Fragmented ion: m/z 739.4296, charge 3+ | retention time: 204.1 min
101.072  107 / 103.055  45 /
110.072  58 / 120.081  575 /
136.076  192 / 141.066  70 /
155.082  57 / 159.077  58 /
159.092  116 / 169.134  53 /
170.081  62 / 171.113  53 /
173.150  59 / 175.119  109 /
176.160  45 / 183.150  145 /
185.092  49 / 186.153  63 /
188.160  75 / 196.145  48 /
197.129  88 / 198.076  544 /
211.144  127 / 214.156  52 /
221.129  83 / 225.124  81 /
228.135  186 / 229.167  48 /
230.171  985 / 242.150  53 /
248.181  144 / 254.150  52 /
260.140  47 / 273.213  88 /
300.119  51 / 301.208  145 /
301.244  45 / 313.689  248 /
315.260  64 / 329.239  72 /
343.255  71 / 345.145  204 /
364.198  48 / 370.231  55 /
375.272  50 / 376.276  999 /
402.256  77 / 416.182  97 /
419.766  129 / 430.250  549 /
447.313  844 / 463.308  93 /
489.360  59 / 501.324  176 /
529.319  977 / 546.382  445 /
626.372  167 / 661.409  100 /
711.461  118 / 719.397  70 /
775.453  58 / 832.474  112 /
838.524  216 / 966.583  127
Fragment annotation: y1 +K[+229.1629] (376.276); y2 +A (447.313); y3 +V (546.382); y4 +D (661.409); y5 +N (775.453); y6 +G (832.474); b1 +[+229.1629]-A (301.208); b2 +E (430.250); b3 +V (529.319); b4 +P (626.372); b6 +LV (838.524); b7 +Q (966.583); a1 (273.213); a2 (402.256); a3 (501.324); GT-H2O internal (141.066); GT internal (159.077); VP-CO internal (169.134); LG internal (171.113); PL-CO internal (183.150); VP internal (197.129); PL internal (211.144); QL-CO internal (214.156); VQ internal (228.135); QL internal (242.150); immonium Q (101.072); immonium F (120.081); intact tag (230.171)
Best candidate: [+229.1629]-AEVPLVQLGTFGNDVAK[+229.1629]
Confidence: high, 99%
Modifications: a TMT 6/10/11-plex tag on the N-terminus and a TMT 6/10/11-plex tag on K17 | Molecular formula: C95[13C]8H168N22[15N]2O29 | Calculated monoisotopic mass: 2215.2618 Da | Precursor mass error: +2.3 ppm | Cleavages seen: 12 of 16 | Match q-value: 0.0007 | Observed mass: 2215.267 Da

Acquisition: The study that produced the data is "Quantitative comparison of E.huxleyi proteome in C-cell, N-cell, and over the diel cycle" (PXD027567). Sample: Emiliania huxleyi. Proteolytic enzyme: trypsin. Mass spectrometer Q Exactive HF, fragmentation HCD.